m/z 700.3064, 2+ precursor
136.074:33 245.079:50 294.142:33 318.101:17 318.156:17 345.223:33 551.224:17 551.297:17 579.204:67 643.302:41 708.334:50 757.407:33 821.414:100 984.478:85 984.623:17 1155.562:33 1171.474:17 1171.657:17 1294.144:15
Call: DEGNYLDDALM[+15.9949]K
Assignment confidence: very likely
Modifications: oxidation on M11 | Molecular formula: C58H90N14O24S | Explained intensity: 70% | Bonds covered: 5 of 11 | Taxon: Mus musculus | Precursor neutral mass: 1398.598 Da | Residues whose order the peaks leave open: D1-E2, G3-N4, D7-L10, M11-K12
Peaks accounted for: 136.074 is immonium Y, 245.079 is b2, 294.142 is y2, 579.204 is b5, 708.334 is y6, 757.407 is y7-CH4SO, 821.414 is y7, 984.478 is y8, 1155.562 is y10

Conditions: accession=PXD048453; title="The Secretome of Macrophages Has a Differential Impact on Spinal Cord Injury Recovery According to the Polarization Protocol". organism=Mus musculus. Conditions of this sample: strain: C57BL/6; material: secretome (conditioned medium) of spleen-derived macrophages; medium: RPMI with 1% penicillin-streptomycin (serum-free, 12 h conditioning). Peptides were generated by digestion with trypsin. MS/MS acquired on TripleTOF 6600.